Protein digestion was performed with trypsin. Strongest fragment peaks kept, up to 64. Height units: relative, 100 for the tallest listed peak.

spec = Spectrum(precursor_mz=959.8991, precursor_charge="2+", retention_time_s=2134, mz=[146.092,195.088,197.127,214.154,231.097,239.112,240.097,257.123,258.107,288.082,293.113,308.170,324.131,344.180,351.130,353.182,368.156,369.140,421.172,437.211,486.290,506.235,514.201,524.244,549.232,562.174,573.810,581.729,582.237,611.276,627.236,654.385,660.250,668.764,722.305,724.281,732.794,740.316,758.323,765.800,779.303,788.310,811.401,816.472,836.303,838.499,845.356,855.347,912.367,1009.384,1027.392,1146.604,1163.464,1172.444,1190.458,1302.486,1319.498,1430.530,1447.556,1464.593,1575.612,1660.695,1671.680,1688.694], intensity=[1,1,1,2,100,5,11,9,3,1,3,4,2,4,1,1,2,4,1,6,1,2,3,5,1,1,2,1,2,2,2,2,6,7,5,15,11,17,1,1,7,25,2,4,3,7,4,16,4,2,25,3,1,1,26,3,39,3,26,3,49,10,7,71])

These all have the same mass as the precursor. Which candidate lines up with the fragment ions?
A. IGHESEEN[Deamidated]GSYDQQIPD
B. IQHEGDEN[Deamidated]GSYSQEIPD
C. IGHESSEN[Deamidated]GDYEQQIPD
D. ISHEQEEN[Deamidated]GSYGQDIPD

C. Compare the matched b and y ions: 12 for A, 5 for B, 19 for C and 5 for D.

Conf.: near certain
Annotated peaks:
231.10	y2 +PD
344.18	y3 +I
308.17	b3 +IGH
437.21	b4 +E
524.24	b5 +S
611.28	b6 +S
740.32	b7 +E
855.35	b8 +N[Deamidated]
912.37	b9 +G
1027.39	b10 +D
514.20	b10^2
1190.46	b11 +Y
1319.50	b12 +E
660.25	b12^2
1447.56	b13 +Q
724.28	b13^2
1575.61	b14 +Q
788.31	b14^2
1688.69	b15 +I
506.24	b5-18
722.31	b7-18
1009.38	b10-18
1172.44	b11-18
1430.53	b13-17
779.30	b14-18^2
1671.68	b15-17
1660.70	a15
195.09	internal GH
240.10	internal EQ-18
257.12	internal QQ
258.11	internal EQ
288.08	internal N[Deamidated]GD
293.11	internal YE
324.13	internal GHE
421.17	internal YEQ
549.23	internal YEQQ